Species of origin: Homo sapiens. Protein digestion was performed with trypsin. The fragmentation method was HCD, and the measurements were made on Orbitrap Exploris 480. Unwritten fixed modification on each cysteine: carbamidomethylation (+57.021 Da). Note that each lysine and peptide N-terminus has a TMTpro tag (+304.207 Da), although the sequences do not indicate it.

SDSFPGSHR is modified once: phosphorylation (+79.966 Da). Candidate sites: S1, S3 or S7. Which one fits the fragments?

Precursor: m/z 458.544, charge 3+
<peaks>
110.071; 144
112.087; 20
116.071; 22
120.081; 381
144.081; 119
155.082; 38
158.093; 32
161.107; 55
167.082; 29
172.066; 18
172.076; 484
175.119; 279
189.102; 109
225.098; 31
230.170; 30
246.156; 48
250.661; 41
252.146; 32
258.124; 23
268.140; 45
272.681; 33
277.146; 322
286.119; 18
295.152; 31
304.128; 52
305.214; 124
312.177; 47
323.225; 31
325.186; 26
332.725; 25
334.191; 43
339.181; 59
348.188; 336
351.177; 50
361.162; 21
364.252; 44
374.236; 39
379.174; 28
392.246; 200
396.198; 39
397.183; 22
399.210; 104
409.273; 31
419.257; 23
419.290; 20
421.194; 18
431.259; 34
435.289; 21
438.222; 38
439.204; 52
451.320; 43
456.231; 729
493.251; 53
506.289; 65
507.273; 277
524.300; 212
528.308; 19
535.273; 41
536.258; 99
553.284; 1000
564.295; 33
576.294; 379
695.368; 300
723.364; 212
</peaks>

Localized to S3: SDS(ph)FPGSHR. There is a fit between b1 at 392.246 and b2 at 507.273 and S3, and none between b1 at 392.246 and b2 at 507.273 and S1. Fits S3, not S7: y5^2+ at 277.146, y4 at 456.231 and y5 at 553.284.

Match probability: 0.99
Matched peaks:
y1: 175.119
y2: 312.177
y3: 399.210
y4: 456.231
y5: 553.284
y5^2+: 277.146
b1: 392.246
b2: 507.273
y1-17: 158.093
y2-17: 295.152
y4-18: 438.222
y4-17: 439.204
y5-18: 535.273
y5-17: 536.258
y5-18^2+: 268.140
b3-98: 576.294
b4-98: 723.364
a1: 364.252
int PG: 155.082
int SH: 225.098
int PGSH: 379.174
immonium H: 110.071
immonium R-17: 112.087
immonium F: 120.081
intact tag: 305.214